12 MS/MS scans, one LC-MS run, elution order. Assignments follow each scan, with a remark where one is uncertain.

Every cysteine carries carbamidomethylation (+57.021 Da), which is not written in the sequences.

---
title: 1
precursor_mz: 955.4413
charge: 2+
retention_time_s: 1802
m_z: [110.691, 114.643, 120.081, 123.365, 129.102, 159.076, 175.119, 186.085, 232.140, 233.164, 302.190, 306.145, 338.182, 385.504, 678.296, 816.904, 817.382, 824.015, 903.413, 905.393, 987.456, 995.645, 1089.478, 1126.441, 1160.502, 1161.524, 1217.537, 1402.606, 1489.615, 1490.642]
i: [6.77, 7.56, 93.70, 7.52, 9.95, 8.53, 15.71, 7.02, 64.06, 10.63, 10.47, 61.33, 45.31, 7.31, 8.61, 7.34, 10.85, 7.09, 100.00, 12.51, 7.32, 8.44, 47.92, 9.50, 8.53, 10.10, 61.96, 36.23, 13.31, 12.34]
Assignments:
y1 +R 175.12
y2 +G 232.14
y6 678.30
y8 +PQ 903.41
y10 +GE 1089.48
y12 +GA 1217.54
y14 +GQ 1402.61
b2 +SA 159.08
b3 +F 306.15
b11-H2O 987.46
internal GQ 186.09
F immonium 120.08
Candidate peptides:
1) SAFLSGQGAGEPQTTEDGR at M+2 (confidence 99%)
Molecular formula: C78H122N24O32; Intensity explained: 71%

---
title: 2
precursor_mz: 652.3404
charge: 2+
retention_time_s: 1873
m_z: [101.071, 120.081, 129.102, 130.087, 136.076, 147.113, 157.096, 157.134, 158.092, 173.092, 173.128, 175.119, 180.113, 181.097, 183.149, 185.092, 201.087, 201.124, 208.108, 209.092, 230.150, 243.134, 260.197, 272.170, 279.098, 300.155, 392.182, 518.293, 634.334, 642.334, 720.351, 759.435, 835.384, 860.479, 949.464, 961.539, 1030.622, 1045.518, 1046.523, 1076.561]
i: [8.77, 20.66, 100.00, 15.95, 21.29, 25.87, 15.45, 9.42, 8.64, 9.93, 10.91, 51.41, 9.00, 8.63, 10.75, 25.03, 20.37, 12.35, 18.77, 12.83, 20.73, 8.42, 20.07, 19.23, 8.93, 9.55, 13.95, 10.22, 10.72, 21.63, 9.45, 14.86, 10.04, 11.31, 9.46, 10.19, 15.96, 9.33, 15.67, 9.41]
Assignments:
y1 +R 175.12
y6 759.44
y7 +T 860.48
y8 +T 961.54
y9 +D 1076.56
y1-NH3 158.09
b2-H2O 208.11
b2-NH3 209.09
a1 101.07
precursor-H2O++ 642.33
Candidate peptides:
1) QPDTTTQELLR at M+2 (confidence 99%)
Molecular formula: C54H92N16O21; Intensity explained: 25%

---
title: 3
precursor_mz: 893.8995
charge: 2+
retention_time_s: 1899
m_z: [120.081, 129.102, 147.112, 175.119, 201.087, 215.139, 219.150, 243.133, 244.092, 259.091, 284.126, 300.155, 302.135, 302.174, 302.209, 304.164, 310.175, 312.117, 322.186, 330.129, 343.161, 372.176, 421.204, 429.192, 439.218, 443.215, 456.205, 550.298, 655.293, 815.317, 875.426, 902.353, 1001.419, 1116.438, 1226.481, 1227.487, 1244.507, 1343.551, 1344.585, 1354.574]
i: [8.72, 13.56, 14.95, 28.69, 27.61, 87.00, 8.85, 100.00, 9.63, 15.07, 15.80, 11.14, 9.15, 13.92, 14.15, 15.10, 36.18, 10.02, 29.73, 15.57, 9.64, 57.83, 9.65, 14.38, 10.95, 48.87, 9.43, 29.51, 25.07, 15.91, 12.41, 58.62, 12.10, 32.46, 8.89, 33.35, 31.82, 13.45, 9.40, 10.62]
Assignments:
y1 +K 147.11
y2 +Y 310.18
y3 +E 439.22
y5 +SE 655.29
y6 +C 815.32
y7 +S 902.35
y8 +V 1001.42
y10 +QD 1244.51
b2 +LE 243.13
b3 +E 372.18
b4 +A 443.22
y1-H2O 129.10
y3-H2O 421.20
y10-NH3 1227.49
a2 215.14
internal EA 201.09
internal QD 244.09
internal EE 259.09
internal DVS-H2O 284.13
internal EAV 300.16
internal DVS 302.14
internal EEA-H2O 312.12
internal EEA 330.13
internal VQD 343.16
Candidate peptides:
1) LEEAVQDVSCSEEYK at M+1 (confidence 99%)
Molecular formula: C74H116N18O31S; Intensity explained: 72%

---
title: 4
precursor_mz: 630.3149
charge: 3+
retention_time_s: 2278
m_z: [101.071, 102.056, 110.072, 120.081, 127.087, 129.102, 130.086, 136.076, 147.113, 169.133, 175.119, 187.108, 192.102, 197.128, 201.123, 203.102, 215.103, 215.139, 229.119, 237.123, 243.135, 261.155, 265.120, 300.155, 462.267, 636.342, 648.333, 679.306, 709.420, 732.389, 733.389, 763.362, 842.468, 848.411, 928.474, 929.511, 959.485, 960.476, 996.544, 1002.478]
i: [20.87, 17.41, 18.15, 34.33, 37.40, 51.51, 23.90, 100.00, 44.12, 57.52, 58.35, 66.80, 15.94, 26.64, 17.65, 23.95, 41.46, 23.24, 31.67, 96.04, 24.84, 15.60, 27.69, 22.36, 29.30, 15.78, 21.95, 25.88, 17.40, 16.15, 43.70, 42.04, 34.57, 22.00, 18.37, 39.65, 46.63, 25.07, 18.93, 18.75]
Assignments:
y1 +R 175.12
y4 +TSV 462.27
y6 +AD 648.33
y7 +D 763.36
y9 +PV 959.49
b2 +TY 265.12
a2 237.12
Q immonium 101.07
E immonium 102.06
H immonium 110.07
Y immonium 136.08
Candidate peptides:
1) TYLQEHGVPVDADTSVR at M+2 (confidence 90%)
Molecular formula: C81H127N23O29; Intensity explained: 36%

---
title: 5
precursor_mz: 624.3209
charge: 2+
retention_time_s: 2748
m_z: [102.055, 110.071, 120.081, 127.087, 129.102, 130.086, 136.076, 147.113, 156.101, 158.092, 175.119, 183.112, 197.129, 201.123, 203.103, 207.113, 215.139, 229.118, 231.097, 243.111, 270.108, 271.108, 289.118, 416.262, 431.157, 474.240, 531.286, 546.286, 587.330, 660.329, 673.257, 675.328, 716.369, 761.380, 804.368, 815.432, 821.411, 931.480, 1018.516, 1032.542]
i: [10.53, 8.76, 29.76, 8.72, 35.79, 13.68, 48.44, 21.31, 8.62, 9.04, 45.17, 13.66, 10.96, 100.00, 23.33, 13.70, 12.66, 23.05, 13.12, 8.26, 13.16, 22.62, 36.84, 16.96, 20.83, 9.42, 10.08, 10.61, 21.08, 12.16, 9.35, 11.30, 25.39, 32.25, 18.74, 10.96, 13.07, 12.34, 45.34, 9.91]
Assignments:
y1 +R 175.12
y3 +QL 416.26
y4 +D 531.29
y5 +E 660.33
y6 +T 761.38
y8 +GL 931.48
y9 +S 1018.52
b2 +DI 229.12
y1-NH3 158.09
a2 201.12
E immonium 102.06
Candidate peptides:
1) DISGLTEDQLR at M+1 (confidence 99%)
Molecular formula: C51H87N15O21; Intensity explained: 39%

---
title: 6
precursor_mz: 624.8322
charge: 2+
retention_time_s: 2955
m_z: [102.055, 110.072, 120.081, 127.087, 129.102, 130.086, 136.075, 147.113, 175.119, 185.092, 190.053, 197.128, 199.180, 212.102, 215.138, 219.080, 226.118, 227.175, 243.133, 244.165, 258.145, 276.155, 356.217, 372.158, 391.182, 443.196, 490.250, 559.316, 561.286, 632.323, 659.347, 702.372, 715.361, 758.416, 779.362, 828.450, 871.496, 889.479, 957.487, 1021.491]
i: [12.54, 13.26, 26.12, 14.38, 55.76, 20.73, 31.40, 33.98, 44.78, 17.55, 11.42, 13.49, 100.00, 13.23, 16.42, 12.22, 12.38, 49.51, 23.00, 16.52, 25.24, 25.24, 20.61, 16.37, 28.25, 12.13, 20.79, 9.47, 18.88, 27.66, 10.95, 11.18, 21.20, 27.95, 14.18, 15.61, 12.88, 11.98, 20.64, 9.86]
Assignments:
y1 +K 147.11
y2 +E 276.16
y3 +D 391.18
y4 +V 490.25
y5 +A 561.29
y6 +A 632.32
y7 +M(+15.99) 779.36
y9 +EL 1021.49
b2 +IL 227.18
b3 +E 356.22
b7 758.42
y1-H2O 129.10
y1-NH3 130.09
y2-H2O 258.15
y7-CH4SO 715.36
y8-CH4SO 828.45
y9-CH4SO 957.49
a2 199.18
internal LE-CO 215.14
internal M(+15.99)A 219.08
internal LE 243.13
E immonium 102.06
Candidate peptides:
1) ILELM(+15.99)AAVDEK at M+1 (confidence 99%)
Molecular formula: C54H94N12O19S; Intensity explained: 67%

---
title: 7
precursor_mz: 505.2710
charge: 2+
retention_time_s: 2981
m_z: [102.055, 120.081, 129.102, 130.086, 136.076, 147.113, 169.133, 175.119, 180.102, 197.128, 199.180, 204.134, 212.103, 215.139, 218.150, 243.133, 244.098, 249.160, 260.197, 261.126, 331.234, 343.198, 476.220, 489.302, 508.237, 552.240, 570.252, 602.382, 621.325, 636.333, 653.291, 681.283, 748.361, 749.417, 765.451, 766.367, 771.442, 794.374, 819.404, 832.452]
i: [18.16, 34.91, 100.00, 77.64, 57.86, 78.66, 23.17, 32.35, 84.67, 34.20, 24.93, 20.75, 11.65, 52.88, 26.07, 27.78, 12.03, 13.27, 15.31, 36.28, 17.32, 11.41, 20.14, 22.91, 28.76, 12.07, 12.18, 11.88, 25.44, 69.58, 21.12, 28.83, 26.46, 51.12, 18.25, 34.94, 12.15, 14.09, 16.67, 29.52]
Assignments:
y1 +K 147.11
y2 +A 218.15
y3 +L 331.23
y6 +PGE(+21.98) 636.33
y7 +L 749.42
b2 +LM(+15.99) 261.13
y1-H2O 129.10
y1-NH3 130.09
y8-CH4SO 832.45
b2-CH4SO 197.13
Candidate peptides:
1) LM(+15.99)LPGELAK with a sodium ion in place of a proton (+21.982 Da) (unlocalised) (confidence 90%)

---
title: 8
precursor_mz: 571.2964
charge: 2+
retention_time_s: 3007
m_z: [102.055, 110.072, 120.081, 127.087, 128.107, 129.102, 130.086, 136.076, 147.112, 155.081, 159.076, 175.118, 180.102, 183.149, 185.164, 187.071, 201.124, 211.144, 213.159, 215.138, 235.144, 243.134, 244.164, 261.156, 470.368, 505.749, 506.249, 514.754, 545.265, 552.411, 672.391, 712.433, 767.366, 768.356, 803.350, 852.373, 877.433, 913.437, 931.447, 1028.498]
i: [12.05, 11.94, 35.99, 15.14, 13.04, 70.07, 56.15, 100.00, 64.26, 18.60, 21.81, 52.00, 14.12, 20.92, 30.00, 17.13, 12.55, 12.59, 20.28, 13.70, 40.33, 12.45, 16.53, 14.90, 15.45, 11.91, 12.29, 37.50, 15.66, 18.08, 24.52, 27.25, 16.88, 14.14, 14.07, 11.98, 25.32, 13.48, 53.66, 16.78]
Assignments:
y1 +K 147.11
y9 931.45
y10 +P 1028.50
y10++ 514.75
b2 +LP 211.14
y1-H2O 129.10
y1-NH3 130.09
y9-H2O 913.44
y10-H2O++ 505.75
a2 183.15
F immonium 120.08
y10-H2O++ M+1 506.25
Candidate peptides:
1) LPGTIDFAGTK plus a sodium ion in place of a proton (+21.982 Da), site not determined (confidence 40%)

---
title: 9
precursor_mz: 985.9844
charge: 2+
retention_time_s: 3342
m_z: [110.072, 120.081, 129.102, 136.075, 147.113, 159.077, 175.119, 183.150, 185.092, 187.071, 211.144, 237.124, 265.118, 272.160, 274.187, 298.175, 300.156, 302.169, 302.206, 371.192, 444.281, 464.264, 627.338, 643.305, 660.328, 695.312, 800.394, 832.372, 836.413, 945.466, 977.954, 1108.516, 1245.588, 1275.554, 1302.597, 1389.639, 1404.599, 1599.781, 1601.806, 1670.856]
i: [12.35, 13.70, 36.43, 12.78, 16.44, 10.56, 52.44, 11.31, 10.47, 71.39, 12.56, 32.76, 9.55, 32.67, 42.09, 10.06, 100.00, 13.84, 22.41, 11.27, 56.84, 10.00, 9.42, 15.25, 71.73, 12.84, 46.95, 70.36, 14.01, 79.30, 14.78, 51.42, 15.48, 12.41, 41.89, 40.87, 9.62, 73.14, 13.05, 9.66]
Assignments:
y1 +R 175.12
y2 +V 274.19
y5 +QEE 660.33
y7 +GD 832.37
y8 +L 945.47
y9 +Y 1108.52
y10 +H 1245.59
y11 +G 1302.60
y12 +S 1389.64
y12++ 695.31
y14 +PL 1599.78
y14++ 800.39
b2 +DA 187.07
b3 +I 300.16
b4 +A 371.19
y5-NH3 643.31
a2 159.08
a3 272.16
internal PL-CO 183.15
internal PL 211.14
internal PLS 298.18
H immonium 110.07
Y immonium 136.08
Candidate peptides:
1) DAIAPLSGHYLGDQEEVR at M+1 (confidence 99%)
Molecular formula: C85H132N24O30; Intensity explained: 75%

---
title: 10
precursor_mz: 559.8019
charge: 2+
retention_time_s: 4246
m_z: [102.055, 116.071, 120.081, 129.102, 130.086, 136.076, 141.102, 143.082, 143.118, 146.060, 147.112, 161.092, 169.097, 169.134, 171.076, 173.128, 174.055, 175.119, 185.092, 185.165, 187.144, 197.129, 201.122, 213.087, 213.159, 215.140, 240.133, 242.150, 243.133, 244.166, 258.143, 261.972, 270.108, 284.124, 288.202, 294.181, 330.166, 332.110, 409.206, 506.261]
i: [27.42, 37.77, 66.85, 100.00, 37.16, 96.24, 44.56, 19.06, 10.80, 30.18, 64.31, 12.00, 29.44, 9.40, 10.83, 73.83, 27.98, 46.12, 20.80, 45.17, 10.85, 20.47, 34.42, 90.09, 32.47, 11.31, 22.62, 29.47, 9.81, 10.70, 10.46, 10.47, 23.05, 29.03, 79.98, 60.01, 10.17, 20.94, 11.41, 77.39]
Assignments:
y1 +K 147.11
y2 +F 294.18
y3 +D 409.21
y4 +P 506.26
b2 +AP 169.10
b3 +D 284.12
y1-H2O 129.10
y1-NH3 130.09
a2 141.10
internal DIT 330.17
F immonium 120.08
Candidate peptides:
1) APDITIPDFK at M+2 (confidence 99%)
Molecular formula: C52H81N11O16; Intensity explained: 37%

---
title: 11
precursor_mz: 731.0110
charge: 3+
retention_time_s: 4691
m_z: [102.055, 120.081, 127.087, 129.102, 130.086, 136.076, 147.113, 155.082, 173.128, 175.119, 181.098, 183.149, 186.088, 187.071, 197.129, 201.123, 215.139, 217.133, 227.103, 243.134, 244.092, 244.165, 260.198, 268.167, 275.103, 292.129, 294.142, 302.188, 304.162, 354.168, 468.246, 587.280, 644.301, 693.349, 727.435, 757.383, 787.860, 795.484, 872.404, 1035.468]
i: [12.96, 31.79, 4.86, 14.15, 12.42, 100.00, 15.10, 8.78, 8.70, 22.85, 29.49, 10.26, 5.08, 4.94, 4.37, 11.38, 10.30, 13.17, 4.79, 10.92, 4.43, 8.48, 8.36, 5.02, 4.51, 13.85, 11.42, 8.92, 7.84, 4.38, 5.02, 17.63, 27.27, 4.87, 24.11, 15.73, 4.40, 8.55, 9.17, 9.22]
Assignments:
y1 +R 175.12
y2 +E 304.16
y5 +PGE 587.28
y5++ 294.14
y6 +G 644.30
y7 +L 757.38
y8 +D 872.40
y9 +Y 1035.47
b2 +EL 243.13
b3-H2O 354.17
a1 102.06
a2 215.14
internal GP-CO 127.09
internal GP 155.08
internal GQ 186.09
internal GE 187.07
internal EN 244.09
internal LGP 268.17
internal QY 292.13
Y immonium 136.08
Candidate peptides:
1) ELEELENIGQYDLGPGEER at M+1 (confidence 85%)
Molecular formula: C93H144N24O37; Intensity explained: 57%

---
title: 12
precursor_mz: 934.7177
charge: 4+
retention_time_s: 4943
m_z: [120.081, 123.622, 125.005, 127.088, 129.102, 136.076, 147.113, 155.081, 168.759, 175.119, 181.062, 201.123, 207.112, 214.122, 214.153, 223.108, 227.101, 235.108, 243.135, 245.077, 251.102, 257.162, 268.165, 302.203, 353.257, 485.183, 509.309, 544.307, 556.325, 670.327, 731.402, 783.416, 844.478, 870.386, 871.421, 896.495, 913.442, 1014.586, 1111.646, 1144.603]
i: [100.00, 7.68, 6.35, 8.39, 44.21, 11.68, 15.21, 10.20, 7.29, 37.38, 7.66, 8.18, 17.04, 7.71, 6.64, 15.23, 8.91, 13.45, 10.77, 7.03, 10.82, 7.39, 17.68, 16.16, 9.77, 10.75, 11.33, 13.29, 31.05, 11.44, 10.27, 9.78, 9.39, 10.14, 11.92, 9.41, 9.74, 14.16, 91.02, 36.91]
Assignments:
y1 +K 147.11
y6 731.40
y7 +I 844.48
y9 +GL 1014.59
y10 +P 1111.65
y10++ 556.33
b2 +FS 235.11
y1-H2O 129.10
y2-H2O 257.16
a2 207.11
internal PG-CO 127.09
internal PG 155.08
internal LS 201.12
internal DE 245.08
internal PGL 268.17
internal PGLIQ 509.31
F immonium 120.08
Candidate peptides:
1) FSGDEM(+15.99)LSDAFKPVPVKDEDGNEVPGLIQIQSQK at M+2 (confidence 55%)

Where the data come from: organism=Phaeodactylum tricornutum. The study provides a reference proteome of the model diatom Phaeodactylum tricornutum under nitrogen shortage. Cells were grown for 7 days in triplicate flasks in nitrogen-rich (10N10P) or nitrate-free (00N10P) artificial seawater medium, and proteomes were compared by label-free quantitative proteomics. Sample conditions: strain: Pt1 CCMP2561; material: cells; time: 7 days. Proteins were subjected to digestion with trypsin. Spectra from Q Exactive HF, fragmentation method HCD.